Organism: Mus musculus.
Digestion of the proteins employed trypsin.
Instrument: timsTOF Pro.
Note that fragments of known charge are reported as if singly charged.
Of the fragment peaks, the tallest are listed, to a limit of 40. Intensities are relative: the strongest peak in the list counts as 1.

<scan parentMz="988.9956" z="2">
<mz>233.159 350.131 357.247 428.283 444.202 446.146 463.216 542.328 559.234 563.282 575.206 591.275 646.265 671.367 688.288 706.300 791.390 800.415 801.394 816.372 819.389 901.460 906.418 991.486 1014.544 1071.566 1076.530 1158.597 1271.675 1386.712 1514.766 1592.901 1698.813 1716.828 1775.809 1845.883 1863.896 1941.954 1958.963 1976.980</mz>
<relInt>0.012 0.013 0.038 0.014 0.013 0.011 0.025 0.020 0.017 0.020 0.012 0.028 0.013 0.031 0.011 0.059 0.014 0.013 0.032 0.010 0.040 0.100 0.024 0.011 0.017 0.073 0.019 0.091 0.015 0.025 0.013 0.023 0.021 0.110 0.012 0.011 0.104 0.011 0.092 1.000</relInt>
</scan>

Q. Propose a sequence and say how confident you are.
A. IFN[Deamidated]SGADLSGITEENAPLK [confident, 98%]

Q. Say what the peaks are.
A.
mz,ion
350.131,internal-FN[Deamidated]S
357.247,y3
428.283,y4
463.216,b4
542.328,y5
563.282,a6
591.275,b6
671.367,y6
688.288,b7-18
706.300,b7
791.390,a8
800.415,y7
801.394,y16^2+
819.389,b8
901.460,y8
906.418,b9
1014.544,y9
1071.566,y10
1076.530,b11
1158.597,y11
1271.675,y12
1386.712,y13
1514.766,y15
1698.813,y17-18
1716.828,y17
1845.883,y18-18
1863.896,y18
1976.980,precursor